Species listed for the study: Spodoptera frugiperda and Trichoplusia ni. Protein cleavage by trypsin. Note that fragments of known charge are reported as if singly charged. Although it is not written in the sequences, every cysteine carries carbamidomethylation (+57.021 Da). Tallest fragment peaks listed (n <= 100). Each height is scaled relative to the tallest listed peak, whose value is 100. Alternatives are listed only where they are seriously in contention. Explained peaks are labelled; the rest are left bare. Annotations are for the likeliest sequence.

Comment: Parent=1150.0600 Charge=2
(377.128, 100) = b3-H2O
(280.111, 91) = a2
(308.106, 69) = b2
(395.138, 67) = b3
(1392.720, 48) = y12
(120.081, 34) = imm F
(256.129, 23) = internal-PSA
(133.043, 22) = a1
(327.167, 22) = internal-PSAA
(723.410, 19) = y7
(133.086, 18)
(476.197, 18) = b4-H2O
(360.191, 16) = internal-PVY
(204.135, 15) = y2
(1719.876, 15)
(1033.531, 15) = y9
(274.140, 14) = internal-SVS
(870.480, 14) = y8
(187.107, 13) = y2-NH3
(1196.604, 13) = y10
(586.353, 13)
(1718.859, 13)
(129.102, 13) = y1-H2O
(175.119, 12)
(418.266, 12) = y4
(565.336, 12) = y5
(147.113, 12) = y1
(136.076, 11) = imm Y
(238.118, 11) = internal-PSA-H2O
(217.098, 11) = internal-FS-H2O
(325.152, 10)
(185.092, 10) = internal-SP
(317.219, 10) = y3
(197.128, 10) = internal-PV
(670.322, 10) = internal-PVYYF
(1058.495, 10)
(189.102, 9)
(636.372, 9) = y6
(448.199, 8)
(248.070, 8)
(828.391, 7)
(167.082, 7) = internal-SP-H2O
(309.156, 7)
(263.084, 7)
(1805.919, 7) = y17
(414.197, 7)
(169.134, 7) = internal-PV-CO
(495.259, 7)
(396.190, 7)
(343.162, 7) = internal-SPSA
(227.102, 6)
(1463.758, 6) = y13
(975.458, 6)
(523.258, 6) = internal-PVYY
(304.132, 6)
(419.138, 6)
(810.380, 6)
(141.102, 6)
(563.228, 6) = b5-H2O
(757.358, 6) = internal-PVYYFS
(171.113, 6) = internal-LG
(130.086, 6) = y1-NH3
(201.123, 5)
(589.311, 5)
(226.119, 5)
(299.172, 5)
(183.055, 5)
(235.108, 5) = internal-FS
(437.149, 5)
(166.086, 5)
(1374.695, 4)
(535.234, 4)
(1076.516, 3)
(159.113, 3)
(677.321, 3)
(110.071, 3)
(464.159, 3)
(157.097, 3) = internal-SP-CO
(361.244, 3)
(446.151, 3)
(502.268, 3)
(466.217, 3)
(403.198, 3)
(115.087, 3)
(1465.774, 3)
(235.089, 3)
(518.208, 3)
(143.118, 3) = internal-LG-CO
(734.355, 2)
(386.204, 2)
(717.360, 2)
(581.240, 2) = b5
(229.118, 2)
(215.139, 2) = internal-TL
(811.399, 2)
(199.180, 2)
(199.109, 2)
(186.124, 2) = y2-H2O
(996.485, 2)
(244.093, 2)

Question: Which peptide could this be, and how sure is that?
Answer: CFSVSPSAAPVYYFSAFTLGK - 99%